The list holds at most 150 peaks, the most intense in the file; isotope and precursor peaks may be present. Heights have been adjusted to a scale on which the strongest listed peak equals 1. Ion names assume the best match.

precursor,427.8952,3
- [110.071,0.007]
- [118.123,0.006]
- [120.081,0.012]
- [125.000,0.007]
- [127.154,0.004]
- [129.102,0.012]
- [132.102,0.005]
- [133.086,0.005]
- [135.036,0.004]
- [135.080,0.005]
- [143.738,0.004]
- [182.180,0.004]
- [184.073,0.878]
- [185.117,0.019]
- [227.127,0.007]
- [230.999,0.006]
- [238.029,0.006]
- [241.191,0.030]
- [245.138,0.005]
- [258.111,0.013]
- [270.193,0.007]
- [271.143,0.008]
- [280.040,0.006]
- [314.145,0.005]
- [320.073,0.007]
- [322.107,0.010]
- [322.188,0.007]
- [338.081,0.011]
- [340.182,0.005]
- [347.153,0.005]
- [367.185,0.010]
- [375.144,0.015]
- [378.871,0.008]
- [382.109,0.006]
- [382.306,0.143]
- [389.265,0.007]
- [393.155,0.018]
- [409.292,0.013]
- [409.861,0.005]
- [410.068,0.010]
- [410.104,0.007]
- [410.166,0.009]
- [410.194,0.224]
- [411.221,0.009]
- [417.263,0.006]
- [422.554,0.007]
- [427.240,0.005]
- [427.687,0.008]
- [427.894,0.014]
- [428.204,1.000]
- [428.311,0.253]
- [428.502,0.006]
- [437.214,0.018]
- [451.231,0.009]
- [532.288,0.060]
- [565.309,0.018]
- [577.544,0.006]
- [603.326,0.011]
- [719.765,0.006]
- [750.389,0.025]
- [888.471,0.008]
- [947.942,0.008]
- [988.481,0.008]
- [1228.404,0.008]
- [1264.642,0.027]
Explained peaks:
y2+	322.188
y3+	437.214
y4+	565.309
y5++	340.182
y6+	750.389
b2+	270.193
b3+	417.263
b4+	532.288
b5+	603.326
y6-NH3++	367.185
a3+	389.265
parent+++	427.894
immonium F	120.081
Top candidate: RLFDANKDRF
Reliability: 0.90
Theoretical neutral mass: 1280.6626 Da | Intensity explained: 6% | Backbone bonds with an ion: 7 of 9 | Protein: Glucose-6-phosphate isomerase (GPI, P06744) | Protein's organism: Homo sapiens | Residues the ladder does not order: R1-L2, R9-F10

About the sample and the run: Origin (species): Homo sapiens. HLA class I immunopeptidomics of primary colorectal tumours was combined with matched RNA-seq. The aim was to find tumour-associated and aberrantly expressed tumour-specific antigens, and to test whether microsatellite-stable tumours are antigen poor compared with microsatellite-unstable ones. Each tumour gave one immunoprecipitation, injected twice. Digestion enzyme: none used. The spectra were recorded on Orbitrap Ascend.